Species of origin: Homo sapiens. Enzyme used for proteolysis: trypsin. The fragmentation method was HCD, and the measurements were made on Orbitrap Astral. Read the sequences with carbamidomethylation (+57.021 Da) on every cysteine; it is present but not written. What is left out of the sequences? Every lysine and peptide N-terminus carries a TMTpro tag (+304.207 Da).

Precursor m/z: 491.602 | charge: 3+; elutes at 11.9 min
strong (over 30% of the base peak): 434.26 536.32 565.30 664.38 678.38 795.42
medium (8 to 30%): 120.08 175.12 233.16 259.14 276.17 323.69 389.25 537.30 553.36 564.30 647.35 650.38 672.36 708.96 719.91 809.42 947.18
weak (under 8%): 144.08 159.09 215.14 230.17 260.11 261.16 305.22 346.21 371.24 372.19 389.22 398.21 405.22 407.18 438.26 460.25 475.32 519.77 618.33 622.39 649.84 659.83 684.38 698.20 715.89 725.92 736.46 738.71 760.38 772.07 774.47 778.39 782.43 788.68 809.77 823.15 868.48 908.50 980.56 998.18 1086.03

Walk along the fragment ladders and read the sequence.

A precursor at m/z 491.602 with charge 3+ means a neutral mass of 1471.784 Da.

y series, read from the C-terminus, starting from water plus a proton (19.018):
y1 175.12: +156.10 = R
y2 276.17: +101.05 = T
y3 389.25: +113.08 = L/I
y4 536.32: +147.07 = F
y5 664.38: +128.06 = Q
y6 795.42: +131.04 = M
y7 908.50: +113.08 = L/I
Beyond the last y ion, up to the whole peptide (MH+): 564.29 = a gap, perhaps E + M, after taking off the terminal +304.21

b ladder, starting at 1.007 for a proton, read from the N-terminus:
b1 434.26: +433.25 = E with the terminal +304.21
b2 565.30: +131.04 = M
b3 678.38: +113.08 = L/I
b4 809.42: +131.04 = M

The matched peptide reads EMIMQFITR and has a calculated mass of 1471.785 Da. The mass differences alone cannot distinguish L from I.

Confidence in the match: 0.99
Labelled peaks:
120.08: immonium F
175.12: y1
215.14: internal IT
233.16: internal FI-CO
259.14: y2-NH3
260.11: internal MQ
261.16: internal FI
276.17: y2
305.22: whole tag
323.69: y5-H2O^2
371.24: y3-H2O
389.22: internal QFI
389.25: y3
398.21: y6^2
434.26: b1
536.32: y4
537.30: a2
565.30: b2
647.35: y5-NH3
650.38: a3
664.38: y5
678.38: b3
778.39: y6-NH3
795.42: y6
809.42: b4
908.50: y7